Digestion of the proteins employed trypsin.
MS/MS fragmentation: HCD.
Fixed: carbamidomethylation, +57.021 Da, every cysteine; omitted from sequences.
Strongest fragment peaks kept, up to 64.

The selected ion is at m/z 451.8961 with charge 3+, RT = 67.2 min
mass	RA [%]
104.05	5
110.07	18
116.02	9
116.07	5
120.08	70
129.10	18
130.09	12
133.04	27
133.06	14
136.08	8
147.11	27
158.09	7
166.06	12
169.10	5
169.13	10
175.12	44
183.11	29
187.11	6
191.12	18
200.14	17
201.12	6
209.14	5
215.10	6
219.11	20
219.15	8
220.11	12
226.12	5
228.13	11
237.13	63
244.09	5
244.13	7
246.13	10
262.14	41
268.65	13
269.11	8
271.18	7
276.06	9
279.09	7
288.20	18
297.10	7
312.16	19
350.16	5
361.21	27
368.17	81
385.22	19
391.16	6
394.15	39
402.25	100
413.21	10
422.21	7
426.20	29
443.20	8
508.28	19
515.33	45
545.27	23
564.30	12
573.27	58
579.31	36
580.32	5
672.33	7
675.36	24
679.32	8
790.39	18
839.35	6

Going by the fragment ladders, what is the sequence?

Converting the precursor at m/z 451.8961 (3+) to neutral mass gives 1352.666 Da.

Starting from water plus a proton (19.018), the y series reads from the C-terminus:
y1 175.12: +156.10 = R
y2 288.20: +113.08 = L/I
y3 402.25: +114.05 = N
y4 515.33: +113.08 = L/I
y5 675.36: +160.03 = C(+57.02)
y6 790.39: +115.03 = D
Last y ion to whole peptide (MH+): 563.28 = a stretch that the mass alone does not identify

b ladder, read from the N-terminal end, beginning with a proton (1.007):
b2 237.13: +236.12 = a gap, perhaps H + V
b3 368.17: +131.04 = M
b5 564.30: +196.13 = a gap, perhaps P + V
b6 679.32: +115.02 = D
b7 839.35: +160.03 = C(+57.02)

So far the sequence reads [236.12]M[196.13]DCLNLR, with masses in place of the unread parts. L = Leu or Ile.

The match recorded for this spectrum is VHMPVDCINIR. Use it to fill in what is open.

VH accounts for the 236.12 gap (calc. 236.127).
PV accounts for the 196.13 gap (calc. 196.121).
Peptide mass: 1352.669 Da (calculated).

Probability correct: 99%
Peak labels: immonium M at 104.05 | immonium H at 110.07 | immonium C(cam) at 133.04 | y1-NH3 at 158.09 | y1 at 175.12 | a2 at 209.14 | b2 at 237.13 | y2-NH3 at 271.18 | y2 at 288.20 | internal-PVD at 312.16 | b3-H2O at 350.16 | b3 at 368.17 | y3-NH3 at 385.22 | y3 at 402.25 | internal-MPVD at 443.20 | y4 at 515.33 | b5 at 564.30 | y5 at 675.36 | b6 at 679.32 | y6 at 790.39 | b7 at 839.35